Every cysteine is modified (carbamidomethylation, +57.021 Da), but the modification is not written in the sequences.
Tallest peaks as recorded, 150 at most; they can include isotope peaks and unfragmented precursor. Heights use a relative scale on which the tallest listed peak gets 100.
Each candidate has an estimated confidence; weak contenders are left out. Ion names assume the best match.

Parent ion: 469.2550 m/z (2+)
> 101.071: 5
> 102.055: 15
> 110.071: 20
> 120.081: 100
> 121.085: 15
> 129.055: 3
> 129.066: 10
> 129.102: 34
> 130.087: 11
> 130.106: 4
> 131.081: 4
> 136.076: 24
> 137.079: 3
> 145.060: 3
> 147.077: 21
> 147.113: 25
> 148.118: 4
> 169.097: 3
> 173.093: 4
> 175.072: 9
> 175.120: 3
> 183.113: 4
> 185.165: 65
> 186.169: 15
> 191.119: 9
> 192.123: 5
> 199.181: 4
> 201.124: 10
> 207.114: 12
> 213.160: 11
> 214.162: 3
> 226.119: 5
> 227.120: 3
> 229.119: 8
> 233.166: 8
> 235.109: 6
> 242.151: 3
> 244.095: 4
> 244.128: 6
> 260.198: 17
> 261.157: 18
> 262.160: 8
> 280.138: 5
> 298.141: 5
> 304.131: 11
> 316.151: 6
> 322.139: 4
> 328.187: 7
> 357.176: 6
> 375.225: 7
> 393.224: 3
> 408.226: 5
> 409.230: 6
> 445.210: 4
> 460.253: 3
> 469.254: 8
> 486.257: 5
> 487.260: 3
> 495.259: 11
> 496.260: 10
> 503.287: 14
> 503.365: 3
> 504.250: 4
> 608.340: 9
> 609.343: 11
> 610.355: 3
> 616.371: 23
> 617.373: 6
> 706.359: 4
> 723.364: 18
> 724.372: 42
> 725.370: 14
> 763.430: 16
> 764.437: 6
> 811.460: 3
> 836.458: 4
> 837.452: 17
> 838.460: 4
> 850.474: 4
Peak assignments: y1 +K 147.113, y2 +L 260.198, y3 +D 375.225, y4 +Q 503.287, y5 +L 616.371, y6 +F 763.430, y7 +S 850.474, b2 +SS 175.072, b3 +F 322.139, y1-H2O 129.102, y1-NH3 130.087, y4-NH3 486.257, b3-H2O 304.131, a2 147.077, parent-H2O²⁺ 460.253, parent²⁺ 469.254, int. LQD 357.176, int. FLQD 504.250, Q immonium 101.071, F immonium 120.081, F immonium+i 121.085, y1-H2O+i 130.106, y1+i 148.118, y4-NH3+i 487.260, y5+i 617.373, y6+i 764.437
Best hit: SSFLQDLK 99%
Molecular formula: C42H68N10O14
Monoisotopic mass: 936.4916 Da
Share of listed intensity explained: 43%
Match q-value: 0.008
Neutral mass: 936.495 Da
Residues the ladder does not order: none

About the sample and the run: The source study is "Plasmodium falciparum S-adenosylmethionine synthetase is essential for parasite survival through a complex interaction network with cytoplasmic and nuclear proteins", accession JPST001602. The sample: organism: Plasmodium falciparum; strain: NF54; extract: streptavidin pull-down of biotinylated proteins; method: nanoLC-MS/MS Orbitrap Exploris 480 DDA positive mode. Proteolysis was carried out with trypsin. Frag. method: HCD.